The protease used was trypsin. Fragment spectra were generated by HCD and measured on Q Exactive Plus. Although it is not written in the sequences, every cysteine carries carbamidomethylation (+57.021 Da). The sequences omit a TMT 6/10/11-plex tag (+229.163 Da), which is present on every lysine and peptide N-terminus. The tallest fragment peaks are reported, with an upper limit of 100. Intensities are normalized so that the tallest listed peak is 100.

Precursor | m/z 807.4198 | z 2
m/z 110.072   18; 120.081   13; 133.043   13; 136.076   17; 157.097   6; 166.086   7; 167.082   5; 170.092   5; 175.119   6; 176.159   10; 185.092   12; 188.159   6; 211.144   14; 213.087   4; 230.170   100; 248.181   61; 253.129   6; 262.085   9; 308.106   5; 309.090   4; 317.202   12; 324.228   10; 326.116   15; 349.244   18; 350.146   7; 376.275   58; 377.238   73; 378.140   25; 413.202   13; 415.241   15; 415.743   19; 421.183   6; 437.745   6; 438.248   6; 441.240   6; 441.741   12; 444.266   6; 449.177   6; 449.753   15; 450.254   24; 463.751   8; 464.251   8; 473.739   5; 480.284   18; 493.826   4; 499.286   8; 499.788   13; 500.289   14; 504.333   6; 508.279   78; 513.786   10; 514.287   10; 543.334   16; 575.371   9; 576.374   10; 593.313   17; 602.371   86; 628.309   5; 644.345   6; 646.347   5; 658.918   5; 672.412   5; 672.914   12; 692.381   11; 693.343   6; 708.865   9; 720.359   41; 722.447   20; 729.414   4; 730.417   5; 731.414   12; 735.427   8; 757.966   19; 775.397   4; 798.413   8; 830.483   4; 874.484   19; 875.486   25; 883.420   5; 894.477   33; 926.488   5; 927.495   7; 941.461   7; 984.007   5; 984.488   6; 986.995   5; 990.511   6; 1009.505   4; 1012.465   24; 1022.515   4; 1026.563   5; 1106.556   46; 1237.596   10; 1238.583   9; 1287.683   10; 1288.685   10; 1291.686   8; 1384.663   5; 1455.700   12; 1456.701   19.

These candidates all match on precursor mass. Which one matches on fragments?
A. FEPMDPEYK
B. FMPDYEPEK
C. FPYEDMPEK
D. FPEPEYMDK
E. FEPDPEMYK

Answer B: FMPDYEPEK. Count the b and y ions that match: 4 for A, 12 for B, 6 for C, 4 for D and 4 for E.

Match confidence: very strong
What each peak is:
- 120.081: imm. F
- 136.076: imm. Y
- 230.170: whole tag
- 349.244: a1
- 376.275: y1
- 377.238: b1
- 480.284: a2
- 508.279: b2
- 602.371: y3
- 720.359: b4
- 731.414: y4
- 798.413: p-H2O²⁺
- 883.420: b5
- 894.477: y5
- 1009.505: y6
- 1012.465: b6
- 1106.556: y7
- 1237.596: y8